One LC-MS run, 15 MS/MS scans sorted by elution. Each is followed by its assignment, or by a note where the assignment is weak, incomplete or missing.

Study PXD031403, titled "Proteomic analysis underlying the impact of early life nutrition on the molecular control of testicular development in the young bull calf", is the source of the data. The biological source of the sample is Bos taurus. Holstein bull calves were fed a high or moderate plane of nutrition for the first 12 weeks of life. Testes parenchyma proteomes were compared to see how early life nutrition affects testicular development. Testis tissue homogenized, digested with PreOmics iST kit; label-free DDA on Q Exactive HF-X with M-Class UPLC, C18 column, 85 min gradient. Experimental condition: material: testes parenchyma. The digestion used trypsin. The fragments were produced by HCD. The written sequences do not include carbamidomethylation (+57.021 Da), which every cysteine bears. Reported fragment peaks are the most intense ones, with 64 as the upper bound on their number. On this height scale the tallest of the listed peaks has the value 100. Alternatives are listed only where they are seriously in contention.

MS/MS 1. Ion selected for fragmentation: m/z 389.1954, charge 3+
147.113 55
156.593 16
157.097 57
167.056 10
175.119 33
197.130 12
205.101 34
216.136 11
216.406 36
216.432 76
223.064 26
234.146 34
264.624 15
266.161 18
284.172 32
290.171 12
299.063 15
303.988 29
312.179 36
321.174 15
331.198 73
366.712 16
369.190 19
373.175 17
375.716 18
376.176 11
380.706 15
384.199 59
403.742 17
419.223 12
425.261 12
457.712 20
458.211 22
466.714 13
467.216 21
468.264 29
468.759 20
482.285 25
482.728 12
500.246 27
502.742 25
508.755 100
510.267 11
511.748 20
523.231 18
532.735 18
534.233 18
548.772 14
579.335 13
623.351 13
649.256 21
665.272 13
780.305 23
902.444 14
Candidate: DDERAPGLHR (0.90)
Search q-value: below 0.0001
Fragment annotation: 156.593 is y2 2+; 175.119 is y1; 290.171 is y5 2+; 312.179 is y2; 403.742 is y7 2+; 425.261 is y3; 468.264 is y8 2+; 482.285 is y4; 579.335 is y5

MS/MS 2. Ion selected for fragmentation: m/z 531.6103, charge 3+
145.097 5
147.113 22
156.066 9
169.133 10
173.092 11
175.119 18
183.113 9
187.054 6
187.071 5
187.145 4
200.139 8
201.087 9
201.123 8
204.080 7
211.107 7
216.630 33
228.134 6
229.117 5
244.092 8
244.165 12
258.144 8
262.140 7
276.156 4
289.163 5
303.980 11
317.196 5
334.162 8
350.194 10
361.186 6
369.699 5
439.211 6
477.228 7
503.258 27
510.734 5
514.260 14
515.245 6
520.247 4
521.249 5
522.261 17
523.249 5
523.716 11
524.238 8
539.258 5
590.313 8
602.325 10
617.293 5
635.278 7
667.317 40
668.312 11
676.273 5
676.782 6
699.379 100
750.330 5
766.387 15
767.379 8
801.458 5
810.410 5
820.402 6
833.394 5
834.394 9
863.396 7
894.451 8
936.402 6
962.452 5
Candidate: TAAHSAQVQPVGEAAR (0.99)
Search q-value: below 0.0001
Fragment annotation: 145.097 is a2; 173.092 is b2; 175.119 is y1; 187.071 is internal GE; 200.139 is internal QV-CO; 201.087 is internal EA; 228.134 is internal QV; 317.196 is y3; 334.162 is b7 2+; 350.194 is y7 2+; 439.211 is b9-NH3 2+; 503.258 is y5; 521.249 is b6-H2O; 539.258 is b6; 602.325 is y6; 667.317 is b7; 699.379 is y7; 766.387 is b8; 810.410 is y8-NH3; 894.451 is b9

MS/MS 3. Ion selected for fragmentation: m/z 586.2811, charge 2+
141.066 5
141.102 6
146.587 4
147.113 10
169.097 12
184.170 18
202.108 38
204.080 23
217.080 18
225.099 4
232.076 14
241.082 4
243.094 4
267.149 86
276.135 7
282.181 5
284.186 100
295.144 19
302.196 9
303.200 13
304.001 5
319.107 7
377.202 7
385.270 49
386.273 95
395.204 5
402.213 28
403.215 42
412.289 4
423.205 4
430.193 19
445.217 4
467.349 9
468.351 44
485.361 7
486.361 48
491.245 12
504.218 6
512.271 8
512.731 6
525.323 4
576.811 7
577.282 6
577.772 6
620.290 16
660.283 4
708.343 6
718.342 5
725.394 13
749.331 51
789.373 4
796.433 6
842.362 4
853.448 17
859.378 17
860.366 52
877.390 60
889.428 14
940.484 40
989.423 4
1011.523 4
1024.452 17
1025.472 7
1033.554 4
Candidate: CASGAGRPPGEL (0.90)
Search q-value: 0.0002
Fragment annotation: 204.080 is a2; 232.076 is b2; 319.107 is b3; 512.271 is y5; 577.282 is prec-H2O 2+; 577.772 is prec-NH3 2+; 660.283 is b7; 725.394 is y7; 796.433 is y8; 853.448 is y9; 940.484 is y10; 1011.523 is y11
Probable co-eluting peptide: FFQEENTEK (2+, m/z 586.27): 147.113 is y1; 295.144 is b2; 377.202 is y3; 423.205 is b3; 491.245 is y4; 620.290 is y5; 749.331 is y6; 877.390 is y7; 1024.452 is y8

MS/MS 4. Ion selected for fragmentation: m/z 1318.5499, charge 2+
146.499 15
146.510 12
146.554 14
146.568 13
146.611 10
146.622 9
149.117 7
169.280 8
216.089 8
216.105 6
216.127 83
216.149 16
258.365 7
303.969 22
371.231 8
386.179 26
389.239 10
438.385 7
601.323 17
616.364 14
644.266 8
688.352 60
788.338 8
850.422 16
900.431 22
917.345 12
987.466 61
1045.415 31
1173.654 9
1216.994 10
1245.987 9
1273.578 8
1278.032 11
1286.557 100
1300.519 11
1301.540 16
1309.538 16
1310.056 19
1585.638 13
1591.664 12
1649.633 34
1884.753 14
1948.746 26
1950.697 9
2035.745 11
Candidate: RGGDEESGEQPSASM(ox)DSPDSPDELK (0.90)
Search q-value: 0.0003
Fragment annotation: 371.231 is y3-H2O; 386.179 is b4; 389.239 is y3; 601.323 is y5; 644.266 is b6; 688.352 is y6; 900.431 is y8; 917.345 is b9; 987.466 is y9; 1045.415 is b10; 1286.557 is prec-CH4SO 2+; 1300.519 is b13; 1309.538 is prec-H2O 2+; 1310.056 is prec-NH3 2+; 1585.638 is b16-CH4SO; 1591.664 is y15; 1649.633 is b16; 1884.753 is b19-CH4SO; 1948.746 is b19; 2035.745 is b20

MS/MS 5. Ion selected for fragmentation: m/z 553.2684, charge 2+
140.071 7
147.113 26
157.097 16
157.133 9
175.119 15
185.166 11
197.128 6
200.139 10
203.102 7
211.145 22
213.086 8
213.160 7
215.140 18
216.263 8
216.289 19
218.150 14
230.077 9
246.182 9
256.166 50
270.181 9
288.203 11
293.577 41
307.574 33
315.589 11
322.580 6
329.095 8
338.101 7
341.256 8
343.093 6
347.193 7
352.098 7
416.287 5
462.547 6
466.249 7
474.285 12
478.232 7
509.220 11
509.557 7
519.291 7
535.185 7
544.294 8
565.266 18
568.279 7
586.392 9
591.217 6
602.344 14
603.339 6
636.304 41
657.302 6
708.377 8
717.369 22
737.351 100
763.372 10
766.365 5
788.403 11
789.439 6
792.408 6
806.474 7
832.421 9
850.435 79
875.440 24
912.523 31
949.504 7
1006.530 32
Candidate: ETSADQWLR (0.90)
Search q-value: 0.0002
Fragment annotation: 175.119 is y1; 203.102 is a2; 213.086 is b2-H2O; 288.203 is y2; 474.285 is y3; 602.344 is y4; 717.369 is y5; 788.403 is y6; 875.440 is y7
Probable co-eluting peptide: VGVLTASMEAK (2+, m/z 553.30): 147.113 is y1; 157.097 is b2; 218.150 is y2; 256.166 is b3; 347.193 is y3; 478.232 is y4; 565.266 is y5; 636.304 is y6; 737.351 is y7; 850.435 is y8; 949.504 is y9; 1006.530 is y10

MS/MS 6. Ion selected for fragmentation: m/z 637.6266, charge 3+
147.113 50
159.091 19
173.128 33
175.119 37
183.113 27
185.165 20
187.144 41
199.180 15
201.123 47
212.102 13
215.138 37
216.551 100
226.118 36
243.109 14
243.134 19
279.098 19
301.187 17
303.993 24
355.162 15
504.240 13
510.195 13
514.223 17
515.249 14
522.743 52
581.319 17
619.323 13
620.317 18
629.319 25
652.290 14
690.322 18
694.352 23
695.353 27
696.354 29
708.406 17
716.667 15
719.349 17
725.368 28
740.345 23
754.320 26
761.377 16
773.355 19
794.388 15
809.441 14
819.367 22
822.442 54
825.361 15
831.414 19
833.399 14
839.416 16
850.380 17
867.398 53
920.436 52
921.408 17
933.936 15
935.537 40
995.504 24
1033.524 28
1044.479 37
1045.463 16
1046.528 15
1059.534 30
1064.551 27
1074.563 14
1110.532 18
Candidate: FPHENELPQEWENNK (0.90)
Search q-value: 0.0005
Fragment annotation: 147.113 is y1; 159.091 is immonium W; 355.162 is internal PQE; 504.240 is y4; 510.195 is internal HENE; 514.223 is y8-NH3 2+; 522.743 is y8 2+; 690.322 is y5; 754.320 is b6; 819.367 is y6; 825.361 is y13-NH3 2+; 850.380 is b7-NH3; 867.398 is b7; 1044.479 is y8

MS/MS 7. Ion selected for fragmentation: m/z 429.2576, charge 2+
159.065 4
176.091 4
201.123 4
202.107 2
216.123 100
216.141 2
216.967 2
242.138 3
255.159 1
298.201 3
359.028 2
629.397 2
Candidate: DLVNIGVK (0.60); else something unlisted (0.40)
Fragment annotation: 201.123 is a2; 629.397 is y6

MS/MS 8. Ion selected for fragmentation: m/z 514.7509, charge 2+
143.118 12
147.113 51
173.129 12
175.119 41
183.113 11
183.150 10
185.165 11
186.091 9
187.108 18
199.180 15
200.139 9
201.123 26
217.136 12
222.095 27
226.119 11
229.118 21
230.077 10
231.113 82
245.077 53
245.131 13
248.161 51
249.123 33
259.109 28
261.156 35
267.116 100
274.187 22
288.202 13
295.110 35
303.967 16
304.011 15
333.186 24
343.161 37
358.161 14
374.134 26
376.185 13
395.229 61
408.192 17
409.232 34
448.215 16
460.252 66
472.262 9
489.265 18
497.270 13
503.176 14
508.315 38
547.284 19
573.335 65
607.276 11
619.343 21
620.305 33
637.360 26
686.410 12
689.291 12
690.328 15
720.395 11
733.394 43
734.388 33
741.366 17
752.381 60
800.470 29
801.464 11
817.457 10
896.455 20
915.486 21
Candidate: EFDEIFTK (0.99)
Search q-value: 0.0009
Fragment annotation: 147.113 is y1; 248.161 is y2; 249.123 is a2; 259.109 is b2-H2O; 358.161 is internal DEI; 374.134 is b3-H2O; 395.229 is y3; 503.176 is b4-H2O; 508.315 is y4; 619.343 is y5-H2O; 637.360 is y5; 752.381 is y6
Probable co-eluting peptide: LDNLLGEVR (2+, m/z 514.79): 175.119 is y1; 229.118 is b2; 274.187 is y2; 343.161 is b3; 460.252 is y4; 573.335 is y5; 915.486 is y8

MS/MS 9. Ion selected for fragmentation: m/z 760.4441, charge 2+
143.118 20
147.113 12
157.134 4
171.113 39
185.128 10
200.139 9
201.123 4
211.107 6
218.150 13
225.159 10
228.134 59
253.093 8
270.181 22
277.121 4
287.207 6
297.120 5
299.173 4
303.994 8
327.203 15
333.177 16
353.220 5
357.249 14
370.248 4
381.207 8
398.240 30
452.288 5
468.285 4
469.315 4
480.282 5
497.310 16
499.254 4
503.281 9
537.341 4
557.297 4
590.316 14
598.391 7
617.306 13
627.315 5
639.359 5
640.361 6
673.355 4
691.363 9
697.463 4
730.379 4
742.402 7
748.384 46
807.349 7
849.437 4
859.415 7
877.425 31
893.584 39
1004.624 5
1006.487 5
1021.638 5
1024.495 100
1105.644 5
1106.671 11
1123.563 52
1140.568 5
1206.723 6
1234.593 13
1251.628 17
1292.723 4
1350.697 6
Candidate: LAEGQQPVVLQPLK (0.90)
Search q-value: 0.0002
Fragment annotation: 147.113 is y1; 157.134 is a2; 185.128 is b2; 357.249 is y3; 468.285 is y4-NH3; 499.254 is b5; 598.391 is y5; 627.315 is b6; 697.463 is y6; 893.584 is y8; 1004.624 is y9-NH3; 1021.638 is y9; 1206.723 is y11
Probable co-eluting peptide: AVVQVFEGTSGIDAK (2+, m/z 760.90): 171.113 is b2; 218.150 is y2; 270.181 is b3; 333.177 is y3; 398.240 is b4; 497.310 is b5; 503.281 is y5; 590.316 is y6; 691.363 is y7; 748.384 is y8; 877.425 is y9; 1024.495 is y10; 1123.563 is y11; 1251.628 is y12; 1350.697 is y13

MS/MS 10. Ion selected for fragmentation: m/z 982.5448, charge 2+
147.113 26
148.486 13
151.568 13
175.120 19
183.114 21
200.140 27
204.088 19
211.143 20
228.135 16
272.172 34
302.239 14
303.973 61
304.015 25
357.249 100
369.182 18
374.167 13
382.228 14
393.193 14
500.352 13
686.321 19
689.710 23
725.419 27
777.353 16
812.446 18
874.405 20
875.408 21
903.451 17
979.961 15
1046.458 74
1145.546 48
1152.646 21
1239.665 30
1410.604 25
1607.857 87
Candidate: VNEIRDILAQSPAAEPLK (0.60); else something unlisted (0.40)
Fragment annotation: 147.113 is y1; 357.249 is y3; 725.419 is y7; 812.446 is y8; 1152.646 is b10; 1239.665 is b11; 1607.857 is b15

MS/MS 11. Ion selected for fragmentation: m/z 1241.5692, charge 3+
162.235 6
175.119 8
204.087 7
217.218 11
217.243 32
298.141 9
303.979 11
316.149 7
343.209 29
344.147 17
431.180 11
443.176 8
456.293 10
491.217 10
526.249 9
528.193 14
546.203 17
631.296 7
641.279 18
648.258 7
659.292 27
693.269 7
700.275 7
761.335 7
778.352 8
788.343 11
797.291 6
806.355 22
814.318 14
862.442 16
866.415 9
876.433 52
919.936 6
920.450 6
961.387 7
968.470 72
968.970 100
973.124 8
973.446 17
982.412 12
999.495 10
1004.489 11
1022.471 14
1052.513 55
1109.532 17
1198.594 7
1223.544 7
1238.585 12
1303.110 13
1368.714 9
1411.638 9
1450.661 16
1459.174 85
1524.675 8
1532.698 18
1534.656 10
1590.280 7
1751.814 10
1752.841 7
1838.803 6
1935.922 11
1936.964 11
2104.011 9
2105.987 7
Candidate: DSLDDLFPSEEEQNPAPSPGGGDVAAQHGGYEIPAR (0.90)
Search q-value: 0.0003
Fragment annotation: 175.119 is y1; 298.141 is b3-H2O; 316.149 is b3; 343.209 is y3; 344.147 is internal LDD; 431.180 is b4; 443.176 is internal PSEE; 456.293 is y4; 528.193 is b5-H2O; 546.203 is b5; 631.296 is a6; 641.279 is b6-H2O; 659.292 is b6; 700.275 is internal PSEEEQ; 788.343 is b7-H2O; 806.355 is b7; 862.442 is y8; 876.433 is y18 2+; 919.936 is y19 2+; 968.470 is y20 2+; 968.970 is y20 2+ iso1; 999.495 is y9; 1052.513 is y22 2+; 1109.532 is y23 2+; 1198.594 is y11; 1368.714 is y13; 1459.174 is y29 2+; 1532.698 is y30 2+; 1751.814 is y18; 1935.922 is y20; 2104.011 is y22

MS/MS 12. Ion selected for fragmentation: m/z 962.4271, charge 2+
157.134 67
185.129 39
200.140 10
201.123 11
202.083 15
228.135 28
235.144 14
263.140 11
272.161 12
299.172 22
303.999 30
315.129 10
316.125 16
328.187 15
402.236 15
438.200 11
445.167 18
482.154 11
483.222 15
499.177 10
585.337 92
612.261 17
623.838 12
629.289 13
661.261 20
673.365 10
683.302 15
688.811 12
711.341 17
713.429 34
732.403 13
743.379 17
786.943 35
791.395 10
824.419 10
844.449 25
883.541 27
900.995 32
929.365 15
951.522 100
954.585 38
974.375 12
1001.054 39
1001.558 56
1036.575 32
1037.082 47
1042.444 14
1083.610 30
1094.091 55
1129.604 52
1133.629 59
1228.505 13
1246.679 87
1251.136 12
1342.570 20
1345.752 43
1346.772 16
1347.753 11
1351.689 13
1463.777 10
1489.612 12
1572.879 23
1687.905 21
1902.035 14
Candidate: YVTAFNGELEDYMSER (0.90)
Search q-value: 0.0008
Fragment annotation: 235.144 is a2; 263.140 is b2; 929.365 is y7; 1042.444 is y8; 1228.505 is y10; 1342.570 is y11; 1489.612 is y12

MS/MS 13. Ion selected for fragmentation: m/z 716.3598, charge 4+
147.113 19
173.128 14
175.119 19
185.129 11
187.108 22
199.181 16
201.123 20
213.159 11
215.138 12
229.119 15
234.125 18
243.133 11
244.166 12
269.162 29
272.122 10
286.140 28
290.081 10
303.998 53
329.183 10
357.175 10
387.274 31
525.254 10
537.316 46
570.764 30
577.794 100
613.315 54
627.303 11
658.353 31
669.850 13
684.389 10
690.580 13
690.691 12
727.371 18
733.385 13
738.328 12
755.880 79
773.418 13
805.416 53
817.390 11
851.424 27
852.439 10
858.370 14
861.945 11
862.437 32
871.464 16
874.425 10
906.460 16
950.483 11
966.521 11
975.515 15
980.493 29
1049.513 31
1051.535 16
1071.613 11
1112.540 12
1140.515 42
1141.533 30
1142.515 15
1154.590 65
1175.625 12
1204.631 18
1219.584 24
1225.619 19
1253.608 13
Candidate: LALVHDMAECIVGDIAPADNVPREEK (0.90)
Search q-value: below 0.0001
Fragment annotation: 147.113 is y1; 185.129 is b2; 201.123 is internal DI-CO; 213.159 is internal LV; 229.119 is internal DI; 272.122 is internal VGD; 286.140 is internal GDI; 290.081 is internal EC; 357.175 is internal GDIA; 570.764 is b10 2+; 577.794 is y10 2+; 613.315 is y11 2+; 627.303 is b11 2+; 658.353 is y5; 669.850 is y12 2+; 727.371 is y13 2+; 755.880 is y14 2+; 805.416 is y15 2+; 861.945 is y16 2+; 871.464 is y7; 980.493 is b9; 1140.515 is b10; 1154.590 is y10; 1225.619 is y11; 1253.608 is b11
Probable co-eluting peptide: DVDEIEAWISEK (2+, m/z 717.34): 733.385 is y6; 862.437 is y7; 975.515 is y8; 1219.584 is y10

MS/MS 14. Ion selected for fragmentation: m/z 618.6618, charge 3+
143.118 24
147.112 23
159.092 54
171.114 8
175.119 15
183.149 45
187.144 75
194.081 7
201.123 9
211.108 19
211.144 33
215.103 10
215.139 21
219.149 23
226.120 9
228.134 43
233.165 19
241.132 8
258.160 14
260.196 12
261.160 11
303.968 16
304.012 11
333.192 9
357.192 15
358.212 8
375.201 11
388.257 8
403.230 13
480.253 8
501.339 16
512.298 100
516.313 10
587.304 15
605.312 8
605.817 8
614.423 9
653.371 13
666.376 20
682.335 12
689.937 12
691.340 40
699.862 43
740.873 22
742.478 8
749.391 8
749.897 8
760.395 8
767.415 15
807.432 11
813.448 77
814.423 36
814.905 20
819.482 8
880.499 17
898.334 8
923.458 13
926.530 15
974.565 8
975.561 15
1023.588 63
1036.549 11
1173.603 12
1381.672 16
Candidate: GLWVPQHLGIQEYWK (0.99)
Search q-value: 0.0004
Fragment annotation: 143.118 is a2; 147.112 is y1; 159.092 is immonium W; 171.114 is b2; 333.192 is y2; 357.192 is b3; 587.304 is y9 2+; 691.340 is y11-NH3 2+; 699.862 is y11 2+; 740.873 is y12-NH3 2+; 749.391 is y12 2+; 749.897 is y12 2+ iso1; 923.458 is y7; 1036.549 is y8; 1173.603 is y9; 1381.672 is y11-NH3
Probable co-eluting peptide: VQFVGDDDVLNHILDR (3+, m/z 618.98): 175.119 is y1; 228.134 is b2; 375.201 is b3; 403.230 is y3; 516.313 is y4; 653.371 is y5; 767.415 is y6; 880.499 is y7

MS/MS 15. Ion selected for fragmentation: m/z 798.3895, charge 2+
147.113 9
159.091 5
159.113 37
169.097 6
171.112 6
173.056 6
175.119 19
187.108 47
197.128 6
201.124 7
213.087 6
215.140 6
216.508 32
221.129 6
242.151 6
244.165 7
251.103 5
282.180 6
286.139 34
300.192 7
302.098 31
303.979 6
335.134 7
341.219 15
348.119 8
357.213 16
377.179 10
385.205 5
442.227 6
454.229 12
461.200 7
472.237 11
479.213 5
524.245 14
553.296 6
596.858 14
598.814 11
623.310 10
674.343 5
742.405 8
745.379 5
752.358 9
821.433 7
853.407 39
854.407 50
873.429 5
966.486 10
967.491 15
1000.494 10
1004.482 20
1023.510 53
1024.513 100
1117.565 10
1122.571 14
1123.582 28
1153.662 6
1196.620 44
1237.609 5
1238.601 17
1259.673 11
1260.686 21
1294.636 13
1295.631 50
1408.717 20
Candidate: DYSLIMQALQEER (0.90)
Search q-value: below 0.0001
Fragment annotation: 175.119 is y1; 251.103 is a2; 348.119 is b3-H2O; 461.200 is b4-H2O; 479.213 is b4; 674.343 is y5; 745.379 is y6; 873.429 is y7; 1004.482 is y8; 1117.565 is y9
Probable co-eluting peptide: SVLGDVGITEVFSDR (2+, m/z 797.41): 187.108 is b2; 300.192 is b3; 357.213 is b4; 377.179 is y3; 472.237 is b5; 524.245 is y4; 623.310 is y5; 752.358 is y6; 853.407 is y7; 966.486 is y8; 1023.510 is y9; 1122.571 is y10; 1237.609 is y11